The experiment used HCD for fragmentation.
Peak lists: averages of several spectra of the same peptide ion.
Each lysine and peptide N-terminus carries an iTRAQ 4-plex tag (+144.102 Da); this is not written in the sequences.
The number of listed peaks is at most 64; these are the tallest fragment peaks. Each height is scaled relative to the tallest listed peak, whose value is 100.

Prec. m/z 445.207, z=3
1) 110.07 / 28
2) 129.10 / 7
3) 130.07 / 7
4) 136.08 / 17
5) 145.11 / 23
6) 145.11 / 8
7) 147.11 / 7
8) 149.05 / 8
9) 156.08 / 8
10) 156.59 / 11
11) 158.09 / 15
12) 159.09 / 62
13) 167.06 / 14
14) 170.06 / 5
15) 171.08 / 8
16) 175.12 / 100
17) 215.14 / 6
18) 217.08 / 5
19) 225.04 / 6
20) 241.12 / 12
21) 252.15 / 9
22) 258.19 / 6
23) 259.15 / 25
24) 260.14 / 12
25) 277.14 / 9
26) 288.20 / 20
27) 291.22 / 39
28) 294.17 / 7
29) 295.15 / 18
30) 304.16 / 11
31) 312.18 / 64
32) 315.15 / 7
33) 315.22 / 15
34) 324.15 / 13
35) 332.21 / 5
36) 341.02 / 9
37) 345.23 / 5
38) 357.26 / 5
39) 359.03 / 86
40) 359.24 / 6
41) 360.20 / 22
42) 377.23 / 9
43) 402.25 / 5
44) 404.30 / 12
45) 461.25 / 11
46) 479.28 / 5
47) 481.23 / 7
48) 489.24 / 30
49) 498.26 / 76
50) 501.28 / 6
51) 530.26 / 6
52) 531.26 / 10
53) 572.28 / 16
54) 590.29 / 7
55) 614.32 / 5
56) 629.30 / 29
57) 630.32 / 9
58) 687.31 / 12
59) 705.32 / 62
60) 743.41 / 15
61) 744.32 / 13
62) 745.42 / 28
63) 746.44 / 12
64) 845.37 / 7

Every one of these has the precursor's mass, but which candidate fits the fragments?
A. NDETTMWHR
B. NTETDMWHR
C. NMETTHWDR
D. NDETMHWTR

B - NTETDMWHR. Matched b and y ions stand at 8 for A, 13 for B, 2 for C and 2 for D.

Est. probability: 0.99
Assignments: 110.07 imm. H | 145.11 whole tag | 156.59 y2++ | 158.09 y1-NH3 | 159.09 imm. W | 175.12 y1 | 217.08 int. TD | 241.12 y3-NH3++ | 259.15 b1 | 294.17 y2-H2O | 295.15 y2-NH3 | 312.18 y2 | 315.15 y4++ | 324.15 int. WH | 332.21 a2 | 360.20 b2 | 461.25 a3 | 481.23 y3-NH3 | 489.24 b3 | 498.26 y3 | 572.28 b4-H2O | 590.29 b4 | 629.30 y4 | 687.31 b5-H2O | 705.32 b5 | 744.32 y5 | 845.37 y6